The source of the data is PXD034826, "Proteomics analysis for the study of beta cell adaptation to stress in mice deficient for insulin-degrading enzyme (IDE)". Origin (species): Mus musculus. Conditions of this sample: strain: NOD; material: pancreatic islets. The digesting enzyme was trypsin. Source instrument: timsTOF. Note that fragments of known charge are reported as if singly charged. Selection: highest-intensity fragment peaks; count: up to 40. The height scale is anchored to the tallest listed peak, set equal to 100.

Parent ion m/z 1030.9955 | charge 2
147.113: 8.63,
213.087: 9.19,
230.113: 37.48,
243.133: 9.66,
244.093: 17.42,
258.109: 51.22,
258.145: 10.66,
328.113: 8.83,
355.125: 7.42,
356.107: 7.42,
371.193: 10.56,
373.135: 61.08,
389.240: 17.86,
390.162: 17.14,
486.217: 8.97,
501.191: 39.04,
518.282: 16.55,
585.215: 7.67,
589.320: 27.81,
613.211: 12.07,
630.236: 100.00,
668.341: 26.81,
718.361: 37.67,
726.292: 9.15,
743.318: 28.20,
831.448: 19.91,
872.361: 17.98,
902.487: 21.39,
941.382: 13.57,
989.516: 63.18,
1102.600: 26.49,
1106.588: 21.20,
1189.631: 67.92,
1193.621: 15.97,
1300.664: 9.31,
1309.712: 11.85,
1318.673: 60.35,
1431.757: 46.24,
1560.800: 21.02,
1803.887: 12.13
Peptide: AE(+57.02)DQELESLSAIEAELEK (confidence 0.35) / (+57.02)-AEDQELESLSAIEAELEK (confidence 0.30)
The site of the modification is ambiguous.
Measured neutral mass: 2059.976 Da
Fragment matches, assuming the first: 630.236: b5, 1189.631: y11, 989.516: y9, 373.135: b3, 1318.673: y12, 258.109: b2, 1431.757: y13, 501.191: b4, 718.361: y6, 230.113: a2, 743.318: b6, 589.320: y5, 1102.600: y10, 902.487: y8, 1560.800: y14, 831.448: y7, 872.361: b7, 389.240: y3, 244.093: int DQ, 518.282: y4, 941.382: b8-H2O, 1803.887: y16, 613.211: b5-NH3, 258.145: y2-H2O, 371.193: int QEL, 243.133: int EL, 1300.664: y12-H2O, 726.292: b6-NH3, 486.217: int DQEL, 147.113: y1, 355.125: b3-H2O